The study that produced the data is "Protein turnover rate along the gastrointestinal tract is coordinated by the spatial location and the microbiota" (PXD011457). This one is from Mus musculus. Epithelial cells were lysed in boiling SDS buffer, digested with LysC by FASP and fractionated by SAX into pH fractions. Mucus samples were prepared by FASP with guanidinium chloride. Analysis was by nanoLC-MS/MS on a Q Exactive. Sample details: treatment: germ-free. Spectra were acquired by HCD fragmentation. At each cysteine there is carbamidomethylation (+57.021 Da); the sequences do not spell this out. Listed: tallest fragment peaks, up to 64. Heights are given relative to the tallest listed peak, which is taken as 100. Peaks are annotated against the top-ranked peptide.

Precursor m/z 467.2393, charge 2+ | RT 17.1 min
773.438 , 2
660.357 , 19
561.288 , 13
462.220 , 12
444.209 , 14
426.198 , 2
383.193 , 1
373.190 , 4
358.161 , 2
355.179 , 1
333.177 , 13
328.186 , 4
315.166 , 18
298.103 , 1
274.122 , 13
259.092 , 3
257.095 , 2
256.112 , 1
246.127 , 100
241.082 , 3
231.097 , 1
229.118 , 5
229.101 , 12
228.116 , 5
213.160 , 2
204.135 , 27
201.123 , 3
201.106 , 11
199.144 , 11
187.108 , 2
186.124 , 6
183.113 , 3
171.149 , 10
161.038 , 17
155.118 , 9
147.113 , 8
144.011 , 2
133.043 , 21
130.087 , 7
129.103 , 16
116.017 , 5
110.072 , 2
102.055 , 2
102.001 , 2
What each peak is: 147.113 y1 +K, 204.135 y2 +G, 333.177 y3 +E, 462.220 y4 +E, 561.288 y5 +V, 660.357 y6 +V, 773.438 y7 +I, 274.122 b2 +CI, 373.190 b3 +V, 129.103 y1-H2O, 130.087 y1-NH3, 186.124 y2-H2O, 187.108 y2-NH3, 315.166 y3-H2O, 444.209 y4-H2O, 256.112 b2-H2O, 355.179 b3-H2O, 133.043 a1, 246.127 a2, 171.149 int VV-CO, 199.144 int VV, 201.123 int VE-CO, 213.160 int IV, 229.118 int VE, 231.097 int EE-CO, 241.082 int EE-H2O, 259.092 int EE, 328.186 int VVE, 358.161 int VEE, 102.055 E immonium
Best match: CIVVEEGK
Estimated confidence: 99%
PTMs: only the fixed ones; Calculated monoisotopic mass: 932.4637 Da; Cleavages seen: 7 of 7; Organism: Mus musculus; Observed mass: 932.464 Da